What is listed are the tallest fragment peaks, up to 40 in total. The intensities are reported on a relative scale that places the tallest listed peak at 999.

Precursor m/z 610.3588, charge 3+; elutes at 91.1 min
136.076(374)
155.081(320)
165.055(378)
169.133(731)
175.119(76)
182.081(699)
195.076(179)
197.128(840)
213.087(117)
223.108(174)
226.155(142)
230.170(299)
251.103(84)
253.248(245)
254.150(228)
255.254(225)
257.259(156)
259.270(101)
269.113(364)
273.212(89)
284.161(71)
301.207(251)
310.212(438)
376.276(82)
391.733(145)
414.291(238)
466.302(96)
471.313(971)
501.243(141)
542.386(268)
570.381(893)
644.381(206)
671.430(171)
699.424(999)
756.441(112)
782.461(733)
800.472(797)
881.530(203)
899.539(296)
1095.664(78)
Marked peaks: 699.424 b5, 471.313 b3, 570.381 b4, 197.128 internal VP, 800.472 b6, 782.461 b6-H2O, 169.133 internal VP-CO, 182.081 y1, 310.212 internal PVL, 136.076 Y immonium, 269.113 y2, 155.081 internal GP, 230.170 whole tag, 899.539 b7, 542.386 a4, 301.207 b1, 414.291 b2, 254.150 internal VGP, 881.530 b7-H2O, 671.430 a5, 466.302 internal PVLVG, 273.212 a1, 251.103 y2-H2O, 1095.664 b9, 284.161 internal PVS
Suggested sequence: [TMT6plex]-ALGVETVPVLVGPVSY - 0.99
Modifications: a TMT 6/10/11-plex tag on the N-terminus
Molecular formula: C83[13C]4H142N17[15N]O24
Theoretical neutral mass: 1828.0549 Da
Error: -0.2 ppm
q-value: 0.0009
Observed mass: 1828.055 Da
Peptide ends: one end was not made by the enzyme
Order not fixed by the main ion series: P8-V9, L10-V14

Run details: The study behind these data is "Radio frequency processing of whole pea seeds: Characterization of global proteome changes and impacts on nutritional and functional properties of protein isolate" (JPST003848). The sample was obtained from Lathyrus oleraceus subsp. oleraceus. Protein cleavage by trypsin. Acquisition instrument: Q Exactive.